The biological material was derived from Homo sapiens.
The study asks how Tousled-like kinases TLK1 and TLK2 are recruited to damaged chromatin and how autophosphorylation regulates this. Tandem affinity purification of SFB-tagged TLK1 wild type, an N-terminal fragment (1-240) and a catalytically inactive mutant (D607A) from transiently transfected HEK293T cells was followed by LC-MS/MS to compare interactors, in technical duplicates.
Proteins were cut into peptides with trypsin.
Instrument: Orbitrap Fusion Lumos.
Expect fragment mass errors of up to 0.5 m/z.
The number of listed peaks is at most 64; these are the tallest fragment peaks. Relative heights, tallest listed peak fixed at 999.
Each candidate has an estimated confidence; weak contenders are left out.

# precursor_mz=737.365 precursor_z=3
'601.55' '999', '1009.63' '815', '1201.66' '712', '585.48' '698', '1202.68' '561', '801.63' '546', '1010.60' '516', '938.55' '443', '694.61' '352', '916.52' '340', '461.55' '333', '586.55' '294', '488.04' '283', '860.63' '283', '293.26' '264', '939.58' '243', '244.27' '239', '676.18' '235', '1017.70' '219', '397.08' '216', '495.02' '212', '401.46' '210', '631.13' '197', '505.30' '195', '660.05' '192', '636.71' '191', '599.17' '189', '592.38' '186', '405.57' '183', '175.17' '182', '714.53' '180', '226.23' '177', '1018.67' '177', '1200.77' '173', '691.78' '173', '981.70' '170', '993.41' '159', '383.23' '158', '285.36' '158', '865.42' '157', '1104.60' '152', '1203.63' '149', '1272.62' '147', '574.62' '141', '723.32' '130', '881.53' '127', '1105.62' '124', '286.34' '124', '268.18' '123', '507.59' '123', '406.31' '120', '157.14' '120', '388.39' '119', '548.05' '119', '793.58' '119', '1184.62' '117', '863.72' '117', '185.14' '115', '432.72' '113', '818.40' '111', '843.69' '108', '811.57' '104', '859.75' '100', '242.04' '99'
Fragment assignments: 175.17 is y1, 916.52 is y7, 1017.70 is y8, 1104.60 is y9, 1201.66 is y10, 601.55 is y10++, 1272.62 is y11, 801.63 is y14++, 993.41 is y18++, 226.23 is b2, 723.32 is b7, 938.55 is b9, 1009.63 is b10, 505.30 is b10++, 157.14 is y1-H2O, 592.38 is b6-NH3 or y10-H2O++, 939.58 is b9 iso1, 1010.60 is b10 iso1, 1105.62 is y9 iso1, 1202.68 is y10 iso1
Matches:
1. KPPTANNSQAPSTNSEPK[Carboxymethyl]QR - 0.70